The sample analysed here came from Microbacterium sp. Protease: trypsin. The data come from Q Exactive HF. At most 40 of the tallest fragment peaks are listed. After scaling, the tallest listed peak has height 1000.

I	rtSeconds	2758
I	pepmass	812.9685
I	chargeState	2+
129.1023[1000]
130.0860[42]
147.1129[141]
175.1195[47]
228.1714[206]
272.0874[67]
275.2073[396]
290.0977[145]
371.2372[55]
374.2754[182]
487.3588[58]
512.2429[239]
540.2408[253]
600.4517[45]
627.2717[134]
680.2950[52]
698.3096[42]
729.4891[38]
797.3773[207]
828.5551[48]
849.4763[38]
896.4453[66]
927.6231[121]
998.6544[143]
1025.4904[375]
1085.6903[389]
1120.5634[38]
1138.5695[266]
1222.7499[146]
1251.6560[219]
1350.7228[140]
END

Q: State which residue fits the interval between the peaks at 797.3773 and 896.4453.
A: Between the peaks lies a gap of 99.0680, matching valine (V), for which the residue mass is 99.0684.

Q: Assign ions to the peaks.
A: {"y1": 147.1129, "y2": 275.2073, "y3": 374.2754, "y4": 487.3588, "y6": 729.4891, "y7": 828.5551, "y8": 927.6231, "y9": 998.6544, "y10": 1085.6903, "y11": 1222.7499, "b3": 290.0977, "b5": 540.2408, "b6": 627.2717, "b7": 698.3096, "b8": 797.3773, "b9": 896.4453, "b10": 1025.4904, "b11": 1138.5695, "b12": 1251.6560, "b13": 1350.7228, "y1-H2O": 129.1023, "y1-NH3": 130.0860, "b3-H2O": 272.0874, "b7-H2O": 680.2950, "b11-H2O": 1120.5634, "a5": 512.2429, "int VK": 228.1714}

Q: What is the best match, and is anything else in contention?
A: SDSLHSAVVEIIVKK (0.99)